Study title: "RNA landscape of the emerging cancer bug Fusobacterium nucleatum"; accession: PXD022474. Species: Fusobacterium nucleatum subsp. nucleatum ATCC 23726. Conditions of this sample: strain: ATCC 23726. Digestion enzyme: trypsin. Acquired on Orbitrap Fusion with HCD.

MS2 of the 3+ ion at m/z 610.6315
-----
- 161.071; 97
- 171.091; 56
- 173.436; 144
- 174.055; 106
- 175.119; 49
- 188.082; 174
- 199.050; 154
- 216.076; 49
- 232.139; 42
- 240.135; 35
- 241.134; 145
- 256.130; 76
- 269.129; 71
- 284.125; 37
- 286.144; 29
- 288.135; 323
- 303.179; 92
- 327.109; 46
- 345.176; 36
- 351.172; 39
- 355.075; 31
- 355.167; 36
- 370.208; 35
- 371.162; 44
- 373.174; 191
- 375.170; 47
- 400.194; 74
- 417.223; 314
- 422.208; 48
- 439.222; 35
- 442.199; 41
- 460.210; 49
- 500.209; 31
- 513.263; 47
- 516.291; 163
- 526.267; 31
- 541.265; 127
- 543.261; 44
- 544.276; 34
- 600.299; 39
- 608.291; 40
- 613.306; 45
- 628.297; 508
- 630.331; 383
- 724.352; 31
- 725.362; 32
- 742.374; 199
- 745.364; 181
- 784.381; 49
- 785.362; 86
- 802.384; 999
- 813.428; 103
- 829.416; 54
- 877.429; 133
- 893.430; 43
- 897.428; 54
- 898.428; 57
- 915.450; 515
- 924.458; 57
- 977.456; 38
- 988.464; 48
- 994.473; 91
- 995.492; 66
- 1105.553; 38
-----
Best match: KEDPASPW[+3.9949]LGDNVNAGR (0.85)
Modified residues: oxidation to kynurenine on W8 | Calculated mass: 1828.8704 Da | Mass error: +1.2 ppm | Intensity explained: 64% | Bond coverage: 12 of 16 | Source protein: Major outer membrane protein (HMPREF0397_1003, D5RCR8) | Position in protein: 77-93 | Precursor neutral mass: 1828.873 Da | Residues the ladder does not order: K1-D3, P4-A5, W8-L9
Peaks accounted for: y1 at 175.119, y2 at 232.139, b2-18 at 240.135, int PAS at 256.130, int DPA at 284.125, int PW[+3.9949] at 288.135, y3 at 303.179, a3 at 345.176, b3-18 at 355.167, b3 at 373.174, int SPW[+3.9949] at 375.170, y4-17 at 400.194, y4 at 417.223, y5 at 516.291, b5 at 541.265, int PASPW[+3.9949] at 543.261, y10-18^2+ at 544.276, a6 at 600.299, y6-17 at 613.306, b6 at 628.297, y6 at 630.331, y7 at 745.364, y8-18 at 784.381, y8-17 at 785.362, y8 at 802.384, prec^2+ at 915.450, y10 at 1105.553